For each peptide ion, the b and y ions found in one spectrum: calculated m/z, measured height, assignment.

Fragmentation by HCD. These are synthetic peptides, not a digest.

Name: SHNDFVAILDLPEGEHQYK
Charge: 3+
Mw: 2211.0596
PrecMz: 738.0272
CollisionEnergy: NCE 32
mass: [147.1128, 225.0982, 310.1761, 339.1411, 350.6561, 386.1747, 438.2347, 442.7167, 454.1681, 494.2302, 550.7722, 575.2936, 601.2365, 608.2856, 664.8277, 700.3049, 704.3362, 761.3577, 771.3420, 884.4261, 890.4003, 987.4531, 997.5101, 1100.5371, 1112.5371, 1215.5641, 1225.6212, 1328.6481, 1512.7693]
rel: [60, 210, 50, 20, 20, 110, 40, 90, 80, 580, 60, 150, 220, 20, 20, 360, 30, 210, 860, 440, 160, 1000, 60, 140, 270, 190, 60, 100, 30]
assignment: ["y1", "b2", "y2", "b3", "b6^2", "b7^2", "y3", "b8^2", "b4", "y8^2", "y9^2", "y4", "b5", "y10^2", "y11^2", "b6", "y5", "y6", "b7", "b8", "y7", "y8", "b9", "y9", "b10", "y10", "b11", "y11", "y13"]

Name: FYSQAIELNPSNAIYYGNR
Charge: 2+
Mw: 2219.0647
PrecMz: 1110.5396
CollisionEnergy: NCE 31
mass: [175.1190, 289.1619, 311.1390, 346.1833, 398.1711, 509.2467, 526.2296, 577.7831, 597.2667, 672.3100, 710.3508, 785.3940, 839.3934, 856.4312, 952.4775, 970.4741, 1057.5061, 1066.5204, 1154.5588, 1250.6052, 1268.6018, 1364.6481, 1381.6859, 1510.7285, 1623.8125, 1694.8496, 1822.9082, 1909.9403]
rel: [70, 20, 140, 150, 50, 180, 30, 20, 100, 280, 60, 70, 70, 80, 40, 60, 60, 30, 1000, 20, 470, 30, 290, 370, 160, 100, 10, 20]
assignment: ["y1", "y2", "b2", "y3", "b3", "y4", "b4", "y10^2", "b5", "y5", "b6", "y6", "b7", "y7", "b8", "y8", "y9", "b9", "y10", "b11", "y11", "b12", "y12", "y13", "y14", "y15", "y16", "y17"]

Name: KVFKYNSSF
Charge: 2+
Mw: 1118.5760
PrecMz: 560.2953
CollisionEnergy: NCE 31
mass: [166.0863, 228.1707, 253.1183, 375.2391, 745.3515, 867.4723, 892.4199, 954.5043, 991.4883]
rel: [722, 222, 370, 241, 333, 167, 1000, 148, 593]
assignment: ["y1", "b2", "y2", "b3", "y6", "b7", "y7", "b8", "y8"]

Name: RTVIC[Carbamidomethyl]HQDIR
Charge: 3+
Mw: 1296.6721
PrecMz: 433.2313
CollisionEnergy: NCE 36
mass: [175.1190, 258.1561, 288.2030, 334.6774, 357.2245, 384.2027, 403.2299, 414.6927, 448.2320, 470.3085, 505.7455, 531.2885, 630.3392, 668.3475, 767.3981, 828.3781, 941.4622]
rel: [280, 50, 1000, 40, 300, 40, 110, 10, 30, 350, 60, 210, 230, 120, 100, 60, 20]
assignment: ["y1", "b2", "y2", "y5^2", "b3", "b6^2", "y3", "y6^2", "b7^2", "b4", "b8^2", "y4", "b5", "y5", "b6", "y6", "y7"]

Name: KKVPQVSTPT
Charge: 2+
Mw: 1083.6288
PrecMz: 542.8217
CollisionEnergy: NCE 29
mass: [217.1183, 257.1972, 318.1660, 356.2656, 434.7662, 483.2926, 581.3770, 680.4454, 729.3777, 767.4774, 868.5251]
rel: [1000, 40, 70, 230, 40, 20, 30, 70, 80, 40, 260]
assignment: ["y2", "b2", "y3", "b3", "b8^2", "b9^2", "b5", "b6", "y7", "b7", "b8"]

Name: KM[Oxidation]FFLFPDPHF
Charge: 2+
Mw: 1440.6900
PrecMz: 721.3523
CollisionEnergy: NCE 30
mass: [166.0863, 276.1376, 303.1452, 342.1829, 400.1979, 423.2061, 570.2745, 612.2776, 638.8128, 683.3585, 759.3461, 830.4269, 872.4301, 1019.4985, 1042.5066, 1139.5594, 1166.5669, 1313.6023]
rel: [70, 70, 220, 10, 1000, 40, 40, 160, 40, 80, 100, 130, 50, 40, 290, 20, 60, 20]
assignment: ["y1", "b2", "y2", "b5^2", "y3", "b3", "b4", "y5", "b10^2", "b5", "y6", "b6", "y7", "y8", "b8", "b9", "y9", "y10"]

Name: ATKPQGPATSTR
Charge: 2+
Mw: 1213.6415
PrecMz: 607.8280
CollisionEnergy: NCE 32
mass: [173.0921, 175.1190, 301.1870, 398.2398, 457.7382, 521.7856, 572.3094, 632.3362, 689.3577, 817.4163, 914.4690]
rel: [20, 20, 20, 10, 210, 230, 10, 70, 170, 80, 1000]
assignment: ["b2", "y1", "b3", "b4", "y9^2", "y10^2", "y11^2", "y6", "y7", "y8", "y9"]

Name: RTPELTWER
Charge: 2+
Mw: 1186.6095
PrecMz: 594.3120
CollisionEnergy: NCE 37
mass: [175.1190, 258.1561, 304.1616, 465.7376, 484.2514, 490.2408, 591.2885, 597.3355, 698.3832, 704.3726, 833.4152, 884.4625, 930.4680, 1013.5051, 1031.5156]
rel: [1000, 50, 20, 30, 90, 30, 70, 60, 110, 120, 40, 60, 260, 90, 110]
assignment: ["y1", "b2", "y2", "y7^2", "b4", "y3", "y4", "b5", "b6", "y5", "y6", "b7", "y7", "b8", "y8"]

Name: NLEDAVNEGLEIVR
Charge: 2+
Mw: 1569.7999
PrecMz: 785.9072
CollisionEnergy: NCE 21
mass: [175.1190, 228.1343, 274.1874, 357.1768, 387.2714, 472.2038, 516.3140, 543.2409, 629.3981, 642.3093, 672.3437, 686.4196, 728.8857, 756.3522, 815.4622, 885.3948, 929.5051, 942.4163, 1028.5735, 1055.5004, 1099.6106, 1184.5430, 1214.6376, 1297.6271, 1343.6802, 1396.6954]
rel: [190, 610, 190, 310, 170, 190, 260, 380, 70, 420, 240, 480, 70, 80, 250, 160, 1000, 30, 410, 80, 220, 70, 490, 50, 460, 70]
assignment: ["y1", "b2", "y2", "b3", "y3", "b4", "y4", "b5", "y5", "b6", "y12^2", "y6", "y13^2", "b7", "y7", "b8", "y8", "b9", "y9", "b10", "y10", "b11", "y11", "b12", "y12", "b13"]

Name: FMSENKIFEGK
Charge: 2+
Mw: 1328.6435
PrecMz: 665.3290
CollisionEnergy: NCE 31
mass: [147.1128, 204.1343, 279.1162, 333.1768, 366.1482, 418.2372, 480.2453, 482.7585, 526.2745, 591.7948, 593.3293, 609.2337, 721.4243, 737.3287, 835.4672, 850.4128, 964.5098, 997.4811, 1051.5419, 1126.5238, 1182.5823, 1183.5452]
rel: [110, 440, 240, 130, 70, 50, 330, 20, 420, 380, 220, 20, 110, 40, 200, 150, 140, 50, 1000, 90, 100, 40]
assignment: ["y1", "y2", "b2", "y3", "b3", "y7^2", "y4", "y8^2", "y9^2", "y10^2", "y5", "b5", "y6", "b6", "y7", "b7", "y8", "b8", "y9", "b9", "y10", "b10"]

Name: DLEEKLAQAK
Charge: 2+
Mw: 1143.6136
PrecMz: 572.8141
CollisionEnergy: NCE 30
mass: [147.1128, 218.1499, 229.1183, 346.2085, 358.1609, 394.2372, 400.2134, 417.2456, 458.7585, 487.2035, 515.3006, 530.3297, 658.4246, 728.3825, 787.4672, 799.4196, 916.5098, 927.4782, 998.5153]
rel: [381, 508, 1000, 270, 428, 95, 63, 476, 571, 159, 793, 571, 651, 413, 698, 222, 873, 127, 159]
assignment: ["y1", "y2", "b2", "y3", "b3", "y7^2", "b7^2", "y4", "y8^2", "b4", "y9^2", "y5", "y6", "b6", "y7", "b7", "y8", "b8", "b9"]

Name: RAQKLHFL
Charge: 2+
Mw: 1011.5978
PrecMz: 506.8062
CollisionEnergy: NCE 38
mass: [132.1019, 228.1455, 279.1703, 299.1952, 356.2041, 367.7246, 416.2292, 441.2589, 484.2990, 597.3831, 734.4420]
rel: [190, 30, 210, 50, 120, 1000, 140, 250, 350, 310, 280]
assignment: ["y1", "b2", "y2", "b5^2", "b3", "b6^2", "y3", "b7^2", "b4", "b5", "b6"]

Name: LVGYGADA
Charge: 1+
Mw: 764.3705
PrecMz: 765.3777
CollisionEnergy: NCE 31
mass: [205.0819, 213.1598, 270.1812, 276.1190, 333.1405, 433.2445, 490.2660, 496.2038, 553.2253, 561.3031, 652.2937, 676.3301]
rel: [180, 330, 480, 100, 270, 200, 130, 470, 1000, 310, 230, 350]
assignment: ["y2", "b2", "b3", "y3", "y4", "b4", "b5", "y5", "y6", "b6", "y7", "b7"]